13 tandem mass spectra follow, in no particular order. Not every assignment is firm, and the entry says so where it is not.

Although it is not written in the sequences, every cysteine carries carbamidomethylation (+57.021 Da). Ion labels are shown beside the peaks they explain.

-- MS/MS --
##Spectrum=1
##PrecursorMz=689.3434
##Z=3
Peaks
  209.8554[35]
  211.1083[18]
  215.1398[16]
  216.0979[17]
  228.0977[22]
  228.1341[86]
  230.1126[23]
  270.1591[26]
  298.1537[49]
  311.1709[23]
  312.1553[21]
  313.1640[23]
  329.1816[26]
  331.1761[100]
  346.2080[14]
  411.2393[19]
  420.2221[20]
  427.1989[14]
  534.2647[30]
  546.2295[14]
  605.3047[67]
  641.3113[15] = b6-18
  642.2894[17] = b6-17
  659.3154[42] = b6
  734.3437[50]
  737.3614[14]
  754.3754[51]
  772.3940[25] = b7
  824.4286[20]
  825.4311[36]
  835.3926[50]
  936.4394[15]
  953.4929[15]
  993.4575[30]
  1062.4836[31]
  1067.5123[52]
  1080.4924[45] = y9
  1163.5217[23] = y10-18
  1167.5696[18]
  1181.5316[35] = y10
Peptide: KPSCVSLLTKPGCPYCAK, probability 0.60
Observed mass: 2065.008 Da

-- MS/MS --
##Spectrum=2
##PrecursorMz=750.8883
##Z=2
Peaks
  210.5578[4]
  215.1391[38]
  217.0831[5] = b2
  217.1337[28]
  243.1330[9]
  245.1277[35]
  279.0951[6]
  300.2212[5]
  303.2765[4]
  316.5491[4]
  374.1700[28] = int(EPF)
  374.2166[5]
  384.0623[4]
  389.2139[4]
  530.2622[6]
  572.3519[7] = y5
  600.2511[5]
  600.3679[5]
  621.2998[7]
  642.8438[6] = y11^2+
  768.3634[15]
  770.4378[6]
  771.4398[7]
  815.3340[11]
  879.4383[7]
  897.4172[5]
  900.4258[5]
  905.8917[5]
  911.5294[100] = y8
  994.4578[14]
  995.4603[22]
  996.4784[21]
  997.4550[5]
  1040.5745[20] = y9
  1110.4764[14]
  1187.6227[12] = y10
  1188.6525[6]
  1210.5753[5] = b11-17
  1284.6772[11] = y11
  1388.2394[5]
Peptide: SEPFEPLEANLVR, probability 0.90
Observed mass: 1499.762 Da

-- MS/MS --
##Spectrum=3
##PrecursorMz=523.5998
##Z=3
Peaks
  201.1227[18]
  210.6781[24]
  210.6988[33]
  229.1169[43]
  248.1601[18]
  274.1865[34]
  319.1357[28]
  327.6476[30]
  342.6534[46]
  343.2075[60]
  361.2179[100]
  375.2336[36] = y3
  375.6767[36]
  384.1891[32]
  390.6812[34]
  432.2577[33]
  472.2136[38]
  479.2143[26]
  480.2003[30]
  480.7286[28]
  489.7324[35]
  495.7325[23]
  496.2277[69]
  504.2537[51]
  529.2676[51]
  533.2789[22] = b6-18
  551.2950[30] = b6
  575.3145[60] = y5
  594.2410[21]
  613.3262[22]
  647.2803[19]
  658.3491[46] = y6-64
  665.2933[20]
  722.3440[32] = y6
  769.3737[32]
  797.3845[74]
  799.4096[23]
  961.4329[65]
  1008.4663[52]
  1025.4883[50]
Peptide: AAHGLTPAQM[+15.9949]AESIR, probability 0.90
Observed mass: 1567.778 Da

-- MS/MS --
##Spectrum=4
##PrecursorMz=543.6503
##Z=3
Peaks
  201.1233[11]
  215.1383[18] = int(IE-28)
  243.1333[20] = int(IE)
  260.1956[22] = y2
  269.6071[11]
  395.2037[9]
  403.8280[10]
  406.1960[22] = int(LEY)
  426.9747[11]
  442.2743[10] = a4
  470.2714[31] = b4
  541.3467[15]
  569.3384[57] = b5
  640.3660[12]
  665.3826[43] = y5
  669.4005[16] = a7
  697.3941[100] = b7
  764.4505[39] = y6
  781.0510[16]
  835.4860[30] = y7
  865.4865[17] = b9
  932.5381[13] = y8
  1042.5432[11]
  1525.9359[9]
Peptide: RIEAVAGPAVLEYLK, probability 0.99
Observed mass: 1627.929 Da

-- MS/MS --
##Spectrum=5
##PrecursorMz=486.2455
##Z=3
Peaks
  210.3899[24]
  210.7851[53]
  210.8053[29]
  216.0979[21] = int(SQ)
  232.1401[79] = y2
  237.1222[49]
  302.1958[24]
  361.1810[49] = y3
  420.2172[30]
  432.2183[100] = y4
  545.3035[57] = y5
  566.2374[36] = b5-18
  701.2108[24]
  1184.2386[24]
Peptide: EGM[+15.9949]IHISQLAEGR, probability 0.90
Observed mass: 1455.715 Da

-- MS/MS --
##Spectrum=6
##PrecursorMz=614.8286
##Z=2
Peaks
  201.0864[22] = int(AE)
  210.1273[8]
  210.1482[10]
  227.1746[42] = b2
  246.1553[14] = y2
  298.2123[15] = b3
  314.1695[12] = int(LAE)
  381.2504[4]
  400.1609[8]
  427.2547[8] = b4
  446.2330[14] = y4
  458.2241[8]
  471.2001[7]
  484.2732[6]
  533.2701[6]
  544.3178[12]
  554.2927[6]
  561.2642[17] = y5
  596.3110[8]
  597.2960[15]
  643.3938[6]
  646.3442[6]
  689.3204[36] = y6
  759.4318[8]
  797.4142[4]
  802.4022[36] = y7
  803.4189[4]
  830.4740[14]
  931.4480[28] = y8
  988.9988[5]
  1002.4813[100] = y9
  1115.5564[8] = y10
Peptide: LLAELQDAEAR, probability 0.99
Observed mass: 1227.643 Da

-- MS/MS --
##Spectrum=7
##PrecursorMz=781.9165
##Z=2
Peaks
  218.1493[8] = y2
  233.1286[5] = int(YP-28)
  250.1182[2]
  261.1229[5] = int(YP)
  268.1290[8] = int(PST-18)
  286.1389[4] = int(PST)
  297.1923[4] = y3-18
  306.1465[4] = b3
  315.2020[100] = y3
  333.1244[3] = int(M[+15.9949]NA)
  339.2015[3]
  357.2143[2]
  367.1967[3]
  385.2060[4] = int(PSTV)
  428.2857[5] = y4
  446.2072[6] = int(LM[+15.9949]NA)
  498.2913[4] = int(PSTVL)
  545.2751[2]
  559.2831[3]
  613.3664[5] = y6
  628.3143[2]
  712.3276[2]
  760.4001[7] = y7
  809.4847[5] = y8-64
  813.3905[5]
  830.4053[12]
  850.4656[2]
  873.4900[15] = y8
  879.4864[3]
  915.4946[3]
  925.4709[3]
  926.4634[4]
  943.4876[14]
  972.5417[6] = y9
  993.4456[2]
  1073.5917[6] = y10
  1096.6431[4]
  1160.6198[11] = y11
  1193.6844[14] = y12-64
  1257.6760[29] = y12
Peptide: AAYPSTVLM[+15.9949]NAIPAK, probability 0.99
Observed mass: 1561.818 Da

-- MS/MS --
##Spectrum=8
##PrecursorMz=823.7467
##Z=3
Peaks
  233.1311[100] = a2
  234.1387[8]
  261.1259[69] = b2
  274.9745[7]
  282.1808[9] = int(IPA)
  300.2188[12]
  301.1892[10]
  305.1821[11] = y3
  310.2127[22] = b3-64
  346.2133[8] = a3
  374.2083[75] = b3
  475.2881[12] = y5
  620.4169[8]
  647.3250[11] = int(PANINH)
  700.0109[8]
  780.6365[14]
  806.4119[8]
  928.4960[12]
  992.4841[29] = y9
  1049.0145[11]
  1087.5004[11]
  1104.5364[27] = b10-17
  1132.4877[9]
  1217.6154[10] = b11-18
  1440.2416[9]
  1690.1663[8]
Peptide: M[+15.9949]IIPANINHTNLEPM[+15.9949]CIGIASK, probability 0.60
Observed mass: 2468.218 Da

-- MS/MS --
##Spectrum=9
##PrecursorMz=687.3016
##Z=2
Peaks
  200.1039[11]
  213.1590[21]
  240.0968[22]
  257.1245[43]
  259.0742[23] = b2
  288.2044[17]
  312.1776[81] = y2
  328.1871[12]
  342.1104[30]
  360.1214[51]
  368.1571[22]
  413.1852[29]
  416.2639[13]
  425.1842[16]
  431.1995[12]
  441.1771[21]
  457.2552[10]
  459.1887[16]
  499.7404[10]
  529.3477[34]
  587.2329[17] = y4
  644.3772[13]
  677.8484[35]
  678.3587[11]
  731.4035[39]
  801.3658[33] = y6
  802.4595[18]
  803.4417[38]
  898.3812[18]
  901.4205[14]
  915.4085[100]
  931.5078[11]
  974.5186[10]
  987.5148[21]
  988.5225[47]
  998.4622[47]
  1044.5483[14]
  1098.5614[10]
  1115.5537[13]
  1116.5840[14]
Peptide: [-17.0265]-QM[+15.9949]NVTITCDHR, probability 0.90
Observed mass: 1372.589 Da

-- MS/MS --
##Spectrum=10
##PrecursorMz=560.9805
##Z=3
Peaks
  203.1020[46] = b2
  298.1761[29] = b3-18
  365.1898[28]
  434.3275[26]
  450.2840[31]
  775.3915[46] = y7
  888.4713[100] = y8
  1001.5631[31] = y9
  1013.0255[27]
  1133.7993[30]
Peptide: TTLLNHILTNQEGVK, probability 0.90
Observed mass: 1679.920 Da

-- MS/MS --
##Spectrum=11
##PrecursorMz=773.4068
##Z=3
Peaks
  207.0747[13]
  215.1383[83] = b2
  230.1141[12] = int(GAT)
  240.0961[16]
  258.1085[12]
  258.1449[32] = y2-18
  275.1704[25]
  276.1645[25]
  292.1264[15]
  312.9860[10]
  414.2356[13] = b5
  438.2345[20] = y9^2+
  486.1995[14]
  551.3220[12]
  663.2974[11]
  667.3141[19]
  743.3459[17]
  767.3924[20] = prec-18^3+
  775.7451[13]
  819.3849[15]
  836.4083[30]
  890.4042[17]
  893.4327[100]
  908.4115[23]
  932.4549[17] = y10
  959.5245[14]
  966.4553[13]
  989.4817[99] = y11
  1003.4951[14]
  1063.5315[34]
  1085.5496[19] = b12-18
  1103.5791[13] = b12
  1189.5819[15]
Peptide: TLAGATETGTVTIIGGGDSVAAVEK, probability 0.90
Observed mass: 2317.199 Da

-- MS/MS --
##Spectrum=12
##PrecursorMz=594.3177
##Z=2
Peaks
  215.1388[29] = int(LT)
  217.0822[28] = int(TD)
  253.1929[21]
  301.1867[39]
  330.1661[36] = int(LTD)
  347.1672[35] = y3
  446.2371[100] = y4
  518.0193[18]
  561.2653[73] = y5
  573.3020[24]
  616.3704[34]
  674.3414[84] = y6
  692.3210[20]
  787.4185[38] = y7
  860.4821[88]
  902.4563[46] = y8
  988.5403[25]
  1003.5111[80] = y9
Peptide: ALTDLLDVGDR, probability 0.99
Observed mass: 1186.621 Da

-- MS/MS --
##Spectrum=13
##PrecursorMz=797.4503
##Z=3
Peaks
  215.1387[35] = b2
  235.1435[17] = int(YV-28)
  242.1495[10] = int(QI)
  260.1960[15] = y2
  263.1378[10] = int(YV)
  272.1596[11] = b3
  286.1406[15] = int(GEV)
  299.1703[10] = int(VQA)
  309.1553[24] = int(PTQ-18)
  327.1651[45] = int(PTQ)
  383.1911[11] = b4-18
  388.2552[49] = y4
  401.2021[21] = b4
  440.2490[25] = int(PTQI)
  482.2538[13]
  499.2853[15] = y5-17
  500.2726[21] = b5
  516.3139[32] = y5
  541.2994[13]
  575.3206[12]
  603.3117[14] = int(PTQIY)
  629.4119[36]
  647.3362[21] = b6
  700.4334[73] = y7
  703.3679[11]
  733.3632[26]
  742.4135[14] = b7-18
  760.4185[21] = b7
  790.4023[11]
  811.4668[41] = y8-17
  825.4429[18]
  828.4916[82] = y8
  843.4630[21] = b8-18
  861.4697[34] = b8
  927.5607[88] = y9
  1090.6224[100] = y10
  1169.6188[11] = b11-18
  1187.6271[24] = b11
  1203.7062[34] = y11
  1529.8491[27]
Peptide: TLGEVFLTPTQIYVQAIQGALK, probability 0.99
Observed mass: 2389.329 Da

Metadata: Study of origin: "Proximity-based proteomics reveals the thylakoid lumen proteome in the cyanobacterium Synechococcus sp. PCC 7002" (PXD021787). Species in the dataset: Synechococcus sp. and Picosynechococcus sp. PCC 7002. APEX2 proximity labelling was used to map the thylakoid lumen proteome of the cyanobacterium Synechococcus sp. PCC 7002. Biotinylated proteins from cells expressing lumen-targeted PsbU-APEX2 were compared with those from cells expressing cytoplasmic GFP-APEX2 (two independent samples each) by label-free proteomics. Protease: trypsin. Run on Q Exactive HF-X. Fragment m/z values are singly charged equivalents where a charge could be assigned, and as recorded otherwise.